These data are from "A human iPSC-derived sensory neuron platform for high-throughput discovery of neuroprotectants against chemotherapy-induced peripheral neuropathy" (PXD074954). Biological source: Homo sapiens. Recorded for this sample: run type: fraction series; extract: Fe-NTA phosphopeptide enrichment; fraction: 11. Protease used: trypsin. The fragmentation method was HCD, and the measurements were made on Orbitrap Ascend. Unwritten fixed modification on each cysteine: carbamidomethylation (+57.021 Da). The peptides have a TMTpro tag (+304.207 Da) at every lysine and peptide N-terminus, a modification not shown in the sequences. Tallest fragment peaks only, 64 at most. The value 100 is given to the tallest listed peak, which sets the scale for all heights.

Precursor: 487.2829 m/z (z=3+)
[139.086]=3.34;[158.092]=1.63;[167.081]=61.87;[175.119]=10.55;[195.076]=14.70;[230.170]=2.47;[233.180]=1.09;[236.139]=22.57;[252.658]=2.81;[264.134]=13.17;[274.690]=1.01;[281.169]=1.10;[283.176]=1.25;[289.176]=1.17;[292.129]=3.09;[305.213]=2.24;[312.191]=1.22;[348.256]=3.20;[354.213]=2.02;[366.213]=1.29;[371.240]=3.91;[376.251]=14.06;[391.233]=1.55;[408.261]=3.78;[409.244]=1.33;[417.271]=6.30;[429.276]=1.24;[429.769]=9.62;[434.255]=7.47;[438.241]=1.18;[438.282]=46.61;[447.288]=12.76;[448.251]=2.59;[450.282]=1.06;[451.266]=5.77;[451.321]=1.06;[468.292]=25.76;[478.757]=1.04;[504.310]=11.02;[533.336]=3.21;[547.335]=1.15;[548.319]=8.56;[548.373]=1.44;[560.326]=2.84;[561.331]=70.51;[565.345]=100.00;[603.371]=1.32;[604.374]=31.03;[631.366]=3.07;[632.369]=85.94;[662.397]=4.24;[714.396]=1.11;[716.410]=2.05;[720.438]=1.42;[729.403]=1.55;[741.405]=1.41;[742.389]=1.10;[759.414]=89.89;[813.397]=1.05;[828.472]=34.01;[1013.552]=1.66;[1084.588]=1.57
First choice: AAGGAPS[-18.0106]PPPPVR (good)
Molecular formula: C60[13C]7H107N17[15N]2O17
Calculated mass: 1458.8268 Da
Explained intensity: 68%
Source protein: TBC1 domain family member 10B (TBC1D10B, Q4KMP7)
Protein positions: 672-684
Measured neutral mass: 1458.827 Da
Residues the ladder does not order: P11-V12
Ions assigned:
139.086  PS[-18.0106]-CO internal
158.092  y1-NH3
167.081  PS[-18.0106] internal
175.119  y1
264.134  PS[-18.0106]P internal
283.176  y5++
305.213  intact tag
348.256  a1
354.213  y3-NH3
366.213  y7++
371.240  y3
376.251  b1
391.233  PPPV internal
429.276  b2-H2O
447.288  b2
450.282  y4-H2O
451.266  y4-NH3
468.292  y4
504.310  b3
533.336  a4
548.319  y5-NH3
561.331  b4
565.345  y5
604.374  a5
632.369  b5
662.397  y6
714.396  y7-NH3
828.472  y8
1013.552  y11
1084.588  y12